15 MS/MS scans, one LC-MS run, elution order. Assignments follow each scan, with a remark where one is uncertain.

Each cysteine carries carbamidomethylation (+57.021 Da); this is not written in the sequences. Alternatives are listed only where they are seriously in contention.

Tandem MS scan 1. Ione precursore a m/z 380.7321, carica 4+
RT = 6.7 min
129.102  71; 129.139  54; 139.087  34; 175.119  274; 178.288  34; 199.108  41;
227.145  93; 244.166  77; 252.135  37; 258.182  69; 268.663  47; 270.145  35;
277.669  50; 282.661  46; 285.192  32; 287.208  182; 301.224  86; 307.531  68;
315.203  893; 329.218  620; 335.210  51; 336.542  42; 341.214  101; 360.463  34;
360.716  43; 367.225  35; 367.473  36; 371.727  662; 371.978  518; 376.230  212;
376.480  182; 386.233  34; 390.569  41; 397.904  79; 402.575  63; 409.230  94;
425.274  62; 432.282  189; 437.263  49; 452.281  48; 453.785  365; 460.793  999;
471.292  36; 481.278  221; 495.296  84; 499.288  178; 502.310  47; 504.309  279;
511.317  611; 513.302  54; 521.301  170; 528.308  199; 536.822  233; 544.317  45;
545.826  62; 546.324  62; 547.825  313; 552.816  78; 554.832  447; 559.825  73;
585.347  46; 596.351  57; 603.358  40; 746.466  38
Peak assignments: -
Best candidate: unidentified

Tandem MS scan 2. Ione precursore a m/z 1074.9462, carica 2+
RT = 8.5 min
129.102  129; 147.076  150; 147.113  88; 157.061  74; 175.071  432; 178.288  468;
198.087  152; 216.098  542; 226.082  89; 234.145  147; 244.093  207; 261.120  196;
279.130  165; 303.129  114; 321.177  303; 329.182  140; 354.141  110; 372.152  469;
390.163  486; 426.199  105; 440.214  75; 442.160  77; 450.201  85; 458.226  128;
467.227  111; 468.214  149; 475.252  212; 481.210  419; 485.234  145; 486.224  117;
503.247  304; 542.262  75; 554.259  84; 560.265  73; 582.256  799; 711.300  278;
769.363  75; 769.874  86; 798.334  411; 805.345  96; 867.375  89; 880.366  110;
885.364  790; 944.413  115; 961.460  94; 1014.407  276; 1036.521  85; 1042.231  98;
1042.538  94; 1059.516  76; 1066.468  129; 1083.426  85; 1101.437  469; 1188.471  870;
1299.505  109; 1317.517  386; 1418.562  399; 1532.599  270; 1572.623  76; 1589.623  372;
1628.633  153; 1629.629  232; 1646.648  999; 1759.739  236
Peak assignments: y1-18 at 129.102, a2 at 147.076, y1 at 147.113, b2-18 at 157.061, b2 at 175.071, int SQ-18 at 198.087, int SQ at 216.098, y2 at 234.145, b3-18 at 244.093, int SSQ at 303.129, y3 at 321.177, int SQL at 329.182, b4-18 at 372.152, b4 at 390.163, a5 at 475.252, y4 at 481.210, b5-18 at 485.234, b5-17 at 486.224, b5 at 503.247, b6-18 at 542.262, b6 at 560.265, y5 at 582.256, y6 at 711.300, y7 at 798.334, y17^2+ at 880.366, y8 at 885.364, y9 at 1014.407, y10-18 at 1083.426, y10 at 1101.437, y11 at 1188.471, y12-18 at 1299.505, y12 at 1317.517, y13 at 1418.562, y14 at 1532.599, y15 at 1589.623, y16-18 at 1628.633, y16-17 at 1629.629, y16 at 1646.648, y17 at 1759.739
Best candidate: SSSQLGGNTESSESSETCSSK, very strong, 99%

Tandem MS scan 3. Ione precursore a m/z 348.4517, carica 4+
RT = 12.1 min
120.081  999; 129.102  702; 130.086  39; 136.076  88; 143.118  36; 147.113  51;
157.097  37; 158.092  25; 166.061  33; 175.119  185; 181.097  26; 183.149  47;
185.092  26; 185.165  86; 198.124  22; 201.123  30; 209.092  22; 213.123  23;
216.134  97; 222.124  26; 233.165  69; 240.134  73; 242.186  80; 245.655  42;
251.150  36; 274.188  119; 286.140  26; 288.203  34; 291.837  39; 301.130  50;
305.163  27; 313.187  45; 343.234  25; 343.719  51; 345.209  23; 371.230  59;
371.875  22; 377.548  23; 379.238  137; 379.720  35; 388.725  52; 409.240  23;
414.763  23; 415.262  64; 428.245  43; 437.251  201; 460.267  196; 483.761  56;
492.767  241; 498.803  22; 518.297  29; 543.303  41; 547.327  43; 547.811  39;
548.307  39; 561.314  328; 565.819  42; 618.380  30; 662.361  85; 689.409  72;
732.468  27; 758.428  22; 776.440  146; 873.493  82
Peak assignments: imm F at 120.081, int PS-28 at 157.097, y1-17 at 158.092, y1 at 175.119, int PS at 185.092, int SK-18 at 198.124, int SK at 216.134, y3-17^2+ at 222.124, a2 at 233.165, int LK at 242.186, y2 at 274.188, y7^3+ at 291.837, int PSK at 313.187, y5^2+ at 345.209, int LKE at 371.230, y9^3+ at 377.548, y6-18^2+ at 379.720, y6^2+ at 388.725, y7-18^2+ at 428.245, y7^2+ at 437.251, y3 at 460.267, y8-18^2+ at 492.767, b4 at 518.297, y4-18 at 543.303, y4 at 561.314, y9^2+ at 565.819, y5 at 689.409, y6-18 at 758.428, y6 at 776.440, y7 at 873.493
Best candidate: FLKEPSKTWVR, very strong, 99%

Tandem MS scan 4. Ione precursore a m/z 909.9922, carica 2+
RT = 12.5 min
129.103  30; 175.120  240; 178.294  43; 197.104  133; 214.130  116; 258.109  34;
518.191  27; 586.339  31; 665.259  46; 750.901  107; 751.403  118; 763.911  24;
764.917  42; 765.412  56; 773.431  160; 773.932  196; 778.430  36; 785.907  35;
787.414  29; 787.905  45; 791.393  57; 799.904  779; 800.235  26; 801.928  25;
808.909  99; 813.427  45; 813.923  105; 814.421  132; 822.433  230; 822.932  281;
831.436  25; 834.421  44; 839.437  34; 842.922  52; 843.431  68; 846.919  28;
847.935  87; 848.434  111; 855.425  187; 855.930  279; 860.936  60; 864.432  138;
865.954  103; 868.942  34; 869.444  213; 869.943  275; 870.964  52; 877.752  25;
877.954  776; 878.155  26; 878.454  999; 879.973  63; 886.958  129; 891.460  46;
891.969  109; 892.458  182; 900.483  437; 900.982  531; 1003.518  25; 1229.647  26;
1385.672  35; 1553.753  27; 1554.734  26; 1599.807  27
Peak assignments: -
Best candidate: none found

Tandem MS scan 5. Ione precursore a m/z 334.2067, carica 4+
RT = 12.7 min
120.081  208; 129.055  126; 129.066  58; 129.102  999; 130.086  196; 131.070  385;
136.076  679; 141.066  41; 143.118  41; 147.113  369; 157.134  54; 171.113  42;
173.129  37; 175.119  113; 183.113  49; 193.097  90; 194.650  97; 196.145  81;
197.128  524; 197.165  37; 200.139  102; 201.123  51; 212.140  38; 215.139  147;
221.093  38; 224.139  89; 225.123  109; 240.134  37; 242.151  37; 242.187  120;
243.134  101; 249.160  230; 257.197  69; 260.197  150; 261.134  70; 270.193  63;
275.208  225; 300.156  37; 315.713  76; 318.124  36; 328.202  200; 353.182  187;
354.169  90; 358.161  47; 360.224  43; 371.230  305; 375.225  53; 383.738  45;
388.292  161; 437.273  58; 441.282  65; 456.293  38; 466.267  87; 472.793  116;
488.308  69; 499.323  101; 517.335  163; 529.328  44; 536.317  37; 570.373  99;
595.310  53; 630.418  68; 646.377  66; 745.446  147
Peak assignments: y1-18 at 129.102, y1-17 at 130.086, imm Y at 136.076, y1 at 147.113, y3^2+ at 194.650, a2 at 249.160, y2-18 at 257.197, y2 at 275.208, int VEE at 358.161, int ELK at 371.230, y3 at 388.292, y7^2+ at 437.273, y8^2+ at 472.793, y4-18 at 499.323, y4 at 517.335, y5 at 646.377, y6 at 745.446
Best candidate: IYIAKVEELKK, very strong, 99%

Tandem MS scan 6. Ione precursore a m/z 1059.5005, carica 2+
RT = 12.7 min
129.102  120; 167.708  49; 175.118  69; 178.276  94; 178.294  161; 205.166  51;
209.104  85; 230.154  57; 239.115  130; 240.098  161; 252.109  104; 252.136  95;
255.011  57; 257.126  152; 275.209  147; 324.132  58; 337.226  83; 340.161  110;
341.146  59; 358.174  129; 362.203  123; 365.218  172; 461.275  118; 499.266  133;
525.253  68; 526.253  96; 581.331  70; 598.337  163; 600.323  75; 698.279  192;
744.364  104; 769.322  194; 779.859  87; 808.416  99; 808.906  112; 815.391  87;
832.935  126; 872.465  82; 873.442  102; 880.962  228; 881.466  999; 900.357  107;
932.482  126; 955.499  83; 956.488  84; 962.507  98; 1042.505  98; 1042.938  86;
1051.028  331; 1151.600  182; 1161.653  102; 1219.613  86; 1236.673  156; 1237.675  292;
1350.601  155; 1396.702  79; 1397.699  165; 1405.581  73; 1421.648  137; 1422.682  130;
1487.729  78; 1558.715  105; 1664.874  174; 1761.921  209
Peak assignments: -
Best candidate: not identified

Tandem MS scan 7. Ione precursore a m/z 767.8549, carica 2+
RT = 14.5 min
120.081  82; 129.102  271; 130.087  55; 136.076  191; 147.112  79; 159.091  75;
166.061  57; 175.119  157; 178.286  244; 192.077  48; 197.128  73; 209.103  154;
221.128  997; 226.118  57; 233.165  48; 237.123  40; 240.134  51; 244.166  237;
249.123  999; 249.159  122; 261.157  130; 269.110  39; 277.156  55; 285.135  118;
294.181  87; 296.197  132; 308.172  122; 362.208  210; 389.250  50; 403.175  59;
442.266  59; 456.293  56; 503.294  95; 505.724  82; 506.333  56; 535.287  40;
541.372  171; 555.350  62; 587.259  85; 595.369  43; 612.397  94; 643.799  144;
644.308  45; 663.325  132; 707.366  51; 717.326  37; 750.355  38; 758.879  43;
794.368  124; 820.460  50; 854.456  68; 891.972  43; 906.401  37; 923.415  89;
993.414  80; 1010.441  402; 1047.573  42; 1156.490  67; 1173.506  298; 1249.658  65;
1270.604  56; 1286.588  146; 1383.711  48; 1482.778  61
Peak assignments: imm F at 120.081, y1-18 at 129.102, y1-17 at 130.087, imm Y at 136.076, y1 at 147.112, a2 at 221.128, b2 at 249.123, int LY-28 at 249.159, y2 at 261.157, int LY at 277.156, b3 at 362.208, y3 at 389.250, int CNK at 403.175, y4 at 503.294, y8^2+ at 505.724, y9^2+ at 587.259, y10^2+ at 643.799, y5 at 663.325, y11^2+ at 717.326, y6 at 794.368, y7 at 923.415, y8-17 at 993.414, y8 at 1010.441, y9 at 1173.506, y10 at 1286.588
Best candidate: TFLYSEMCNKNK, very strong, 99%

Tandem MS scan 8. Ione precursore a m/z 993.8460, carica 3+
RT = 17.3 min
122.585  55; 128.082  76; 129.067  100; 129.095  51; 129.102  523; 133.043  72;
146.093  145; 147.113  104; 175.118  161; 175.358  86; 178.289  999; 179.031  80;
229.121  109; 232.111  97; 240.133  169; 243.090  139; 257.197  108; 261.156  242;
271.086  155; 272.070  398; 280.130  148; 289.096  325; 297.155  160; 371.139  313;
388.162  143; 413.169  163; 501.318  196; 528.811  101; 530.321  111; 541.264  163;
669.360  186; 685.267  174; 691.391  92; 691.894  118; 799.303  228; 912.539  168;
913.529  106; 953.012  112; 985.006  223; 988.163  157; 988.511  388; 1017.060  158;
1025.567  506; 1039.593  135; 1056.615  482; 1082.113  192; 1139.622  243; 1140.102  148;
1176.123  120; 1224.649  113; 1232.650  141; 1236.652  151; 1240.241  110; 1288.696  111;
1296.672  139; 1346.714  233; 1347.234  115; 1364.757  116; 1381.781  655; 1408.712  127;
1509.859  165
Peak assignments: y1-18 at 129.102, imm C(cam) at 133.043, y1 at 147.113, int KK at 257.197, y2 at 261.156, b2-18 at 271.086, b2-17 at 272.070, b2 at 289.096, b3-17 at 371.139, b3 at 388.162, int PEGE at 413.169, y9^2+ at 528.811, int PEGEK at 541.264, int PEGEKK at 669.360, b6-17 at 685.267, y12^2+ at 691.391, y12^2+ isotope at 691.894, b7-18 at 799.303, precursor-17^3+ at 988.163, y18-17^2+ at 1017.060, y18^2+ at 1025.567, y9-17 at 1039.593, y9 at 1056.615, y19^2+ at 1082.113, y20^2+ at 1139.622, y23^2+ at 1296.672, y12-17 at 1364.757, y12 at 1381.781, b25-17^2+ at 1408.712, y13 at 1509.859
Best candidate: QCVENADLPEGEKKPIDQRLEGIVNK, strong, 90%

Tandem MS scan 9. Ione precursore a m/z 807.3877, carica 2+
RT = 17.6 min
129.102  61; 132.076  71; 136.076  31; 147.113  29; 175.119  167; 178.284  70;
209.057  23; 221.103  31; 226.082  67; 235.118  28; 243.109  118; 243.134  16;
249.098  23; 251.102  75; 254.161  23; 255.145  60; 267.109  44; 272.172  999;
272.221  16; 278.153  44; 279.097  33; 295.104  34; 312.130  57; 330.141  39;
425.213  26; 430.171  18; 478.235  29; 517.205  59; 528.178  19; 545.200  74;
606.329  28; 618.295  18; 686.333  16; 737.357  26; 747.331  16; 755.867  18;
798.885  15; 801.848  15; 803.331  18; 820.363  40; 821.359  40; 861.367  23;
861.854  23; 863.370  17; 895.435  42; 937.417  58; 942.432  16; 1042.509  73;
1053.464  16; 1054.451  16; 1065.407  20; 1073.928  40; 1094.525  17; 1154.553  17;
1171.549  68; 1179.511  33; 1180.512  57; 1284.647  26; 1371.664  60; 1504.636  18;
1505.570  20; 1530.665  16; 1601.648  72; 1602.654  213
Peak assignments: y1-18 at 129.102, y1 at 147.113, b2-17 at 226.082, b2 at 243.109, y2 at 278.153, b3-18 at 312.130, b3 at 330.141, b4-18 at 425.213, y4 at 478.235, y5 at 606.329, y12^2+ at 686.333, y8 at 895.435, y9 at 1042.509, y10 at 1171.549, y11 at 1284.647, y12 at 1371.664
Best candidate: NQSLEFSAMKAEMK, very strong, 99%

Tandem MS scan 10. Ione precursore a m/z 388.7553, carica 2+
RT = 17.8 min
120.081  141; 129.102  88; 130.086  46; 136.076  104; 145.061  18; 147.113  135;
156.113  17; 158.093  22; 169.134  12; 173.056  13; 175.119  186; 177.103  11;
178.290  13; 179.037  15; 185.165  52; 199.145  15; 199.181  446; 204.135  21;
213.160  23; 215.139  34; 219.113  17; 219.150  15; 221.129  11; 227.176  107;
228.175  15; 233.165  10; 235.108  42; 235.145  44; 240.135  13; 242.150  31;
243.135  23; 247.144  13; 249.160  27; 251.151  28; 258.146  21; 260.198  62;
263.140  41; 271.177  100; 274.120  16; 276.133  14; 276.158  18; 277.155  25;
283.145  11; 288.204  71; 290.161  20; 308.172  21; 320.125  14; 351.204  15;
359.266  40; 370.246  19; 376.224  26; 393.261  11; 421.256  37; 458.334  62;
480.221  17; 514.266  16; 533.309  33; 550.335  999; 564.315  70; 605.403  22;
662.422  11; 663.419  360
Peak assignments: imm F at 120.081, y1-18 at 129.102, y1-17 at 130.086, y1 at 147.113, y2 at 260.198, b4 at 370.246
Best candidate: KGIAFLK, very weak, 25%

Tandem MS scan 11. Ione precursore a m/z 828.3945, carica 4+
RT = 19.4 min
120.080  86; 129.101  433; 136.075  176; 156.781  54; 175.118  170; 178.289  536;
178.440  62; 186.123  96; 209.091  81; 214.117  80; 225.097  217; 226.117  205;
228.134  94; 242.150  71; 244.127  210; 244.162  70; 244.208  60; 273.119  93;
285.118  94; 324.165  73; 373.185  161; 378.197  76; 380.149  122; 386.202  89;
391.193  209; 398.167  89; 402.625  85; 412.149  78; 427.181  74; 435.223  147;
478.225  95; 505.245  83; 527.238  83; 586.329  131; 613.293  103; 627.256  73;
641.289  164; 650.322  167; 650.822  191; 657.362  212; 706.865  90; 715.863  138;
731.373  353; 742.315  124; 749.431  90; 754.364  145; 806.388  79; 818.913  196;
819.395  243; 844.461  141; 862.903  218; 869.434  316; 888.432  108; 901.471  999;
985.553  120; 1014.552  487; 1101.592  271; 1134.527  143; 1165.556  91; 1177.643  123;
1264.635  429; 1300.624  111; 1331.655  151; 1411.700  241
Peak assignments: -
Best candidate: not identified

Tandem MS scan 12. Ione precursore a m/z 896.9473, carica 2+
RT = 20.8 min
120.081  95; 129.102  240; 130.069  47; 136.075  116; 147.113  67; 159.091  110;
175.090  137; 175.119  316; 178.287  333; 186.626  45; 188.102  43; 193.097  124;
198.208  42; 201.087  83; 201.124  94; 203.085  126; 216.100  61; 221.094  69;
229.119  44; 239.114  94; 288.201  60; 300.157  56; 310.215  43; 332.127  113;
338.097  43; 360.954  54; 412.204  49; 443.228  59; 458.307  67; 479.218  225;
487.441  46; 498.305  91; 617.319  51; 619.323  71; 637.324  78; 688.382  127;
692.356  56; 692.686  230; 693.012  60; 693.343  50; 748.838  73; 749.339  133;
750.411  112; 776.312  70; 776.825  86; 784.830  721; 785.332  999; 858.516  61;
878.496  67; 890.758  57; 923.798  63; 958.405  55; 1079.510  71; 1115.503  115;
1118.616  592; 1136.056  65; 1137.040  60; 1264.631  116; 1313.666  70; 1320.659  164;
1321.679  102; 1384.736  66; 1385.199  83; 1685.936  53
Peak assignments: -
Best candidate: no reliable match

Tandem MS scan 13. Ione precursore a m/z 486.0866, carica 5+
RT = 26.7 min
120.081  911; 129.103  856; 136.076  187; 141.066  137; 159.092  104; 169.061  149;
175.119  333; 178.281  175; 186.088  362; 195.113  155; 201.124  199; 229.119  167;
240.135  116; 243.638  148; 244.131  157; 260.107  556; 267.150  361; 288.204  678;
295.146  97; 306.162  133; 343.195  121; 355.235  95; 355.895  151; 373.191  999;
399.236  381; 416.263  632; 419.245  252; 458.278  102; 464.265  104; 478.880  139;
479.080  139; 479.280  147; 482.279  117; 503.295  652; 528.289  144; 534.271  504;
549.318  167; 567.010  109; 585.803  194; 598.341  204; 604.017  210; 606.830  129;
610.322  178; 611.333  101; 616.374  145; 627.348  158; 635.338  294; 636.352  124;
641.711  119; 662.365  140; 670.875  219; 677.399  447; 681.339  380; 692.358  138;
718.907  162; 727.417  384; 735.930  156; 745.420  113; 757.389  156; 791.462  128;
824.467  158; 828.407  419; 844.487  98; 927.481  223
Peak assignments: -
Best candidate: unassigned

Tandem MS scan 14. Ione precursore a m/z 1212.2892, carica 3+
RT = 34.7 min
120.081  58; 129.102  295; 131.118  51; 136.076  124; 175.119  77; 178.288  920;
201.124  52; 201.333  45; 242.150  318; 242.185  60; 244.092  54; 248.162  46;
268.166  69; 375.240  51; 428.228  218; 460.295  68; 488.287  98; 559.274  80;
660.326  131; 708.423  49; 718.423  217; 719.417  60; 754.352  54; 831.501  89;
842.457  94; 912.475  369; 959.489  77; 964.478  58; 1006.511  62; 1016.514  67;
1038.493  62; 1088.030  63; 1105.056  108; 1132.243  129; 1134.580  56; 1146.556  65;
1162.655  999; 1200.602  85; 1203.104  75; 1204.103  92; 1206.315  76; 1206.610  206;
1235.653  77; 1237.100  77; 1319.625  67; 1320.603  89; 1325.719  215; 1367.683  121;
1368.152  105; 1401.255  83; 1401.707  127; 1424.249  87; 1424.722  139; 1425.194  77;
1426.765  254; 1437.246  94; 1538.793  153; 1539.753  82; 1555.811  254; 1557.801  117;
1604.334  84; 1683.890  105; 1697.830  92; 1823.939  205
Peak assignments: imm Y at 136.076, y1 at 175.119, b2 at 242.150, int KL at 242.185, int NE at 244.092, b3 at 428.228, b4 at 559.274, b5 at 660.326, y6 at 718.423, y7 at 831.501, y14^2+ at 842.457, b8 at 1016.514, b18^2+ at 1105.056, b19-18^2+ at 1146.556, y10 at 1162.655, precursor-17^3+ at 1206.610, b20^2+ at 1237.100, b11 at 1319.625, y11 at 1325.719, y23^2+ at 1367.683, y12 at 1426.765, y26^2+ at 1538.793, y13 at 1555.811, y27^2+ at 1604.334, y14 at 1683.890
Best candidate: IQWMTKLDSTDIYNELKETYPAYLPLYVAR, very strong, 99%

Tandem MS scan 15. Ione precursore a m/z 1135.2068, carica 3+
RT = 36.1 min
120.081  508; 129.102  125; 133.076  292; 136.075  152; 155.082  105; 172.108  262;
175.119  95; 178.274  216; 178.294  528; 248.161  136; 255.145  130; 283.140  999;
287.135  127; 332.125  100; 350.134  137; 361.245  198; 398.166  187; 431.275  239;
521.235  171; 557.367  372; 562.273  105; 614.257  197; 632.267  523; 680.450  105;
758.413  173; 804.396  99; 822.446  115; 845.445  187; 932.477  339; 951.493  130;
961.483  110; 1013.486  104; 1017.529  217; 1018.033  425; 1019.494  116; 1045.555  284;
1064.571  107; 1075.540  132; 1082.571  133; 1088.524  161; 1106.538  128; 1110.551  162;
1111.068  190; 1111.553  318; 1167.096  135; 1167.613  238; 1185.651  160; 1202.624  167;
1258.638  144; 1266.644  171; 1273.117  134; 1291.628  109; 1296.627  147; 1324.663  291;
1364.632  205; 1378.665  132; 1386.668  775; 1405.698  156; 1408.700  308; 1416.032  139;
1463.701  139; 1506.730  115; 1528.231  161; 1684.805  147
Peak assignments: imm F at 120.081, y1-18 at 129.102, imm Y at 136.075, y2 at 248.161, int PGQ at 283.140, b3-18 at 332.125, b3 at 350.134, y3 at 361.245, int DPGQ at 398.166, y5 at 557.367, int PMSFV at 562.273, b6-18 at 614.257, b6 at 632.267, y9-18 at 1064.571, y9 at 1082.571, y23^2+ at 1386.668, y12 at 1408.700, y14 at 1684.805
Best candidate: FSDPGQPMSFVLEFHFEPNDYFTNPVLTK, strong, 90%

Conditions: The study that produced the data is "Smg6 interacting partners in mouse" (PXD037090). This sample is of Mus musculus origin. Recorded for this sample: material: chromatoid body from testis; genotype: control (Smg6 floxed, Ngn3-Cre negative); extract: DDX4 immunoprecipitation (chromatoid body isolation). The digest was prepared with trypsin. Instrument: LTQ Orbitrap Elite (fragmentation by HCD).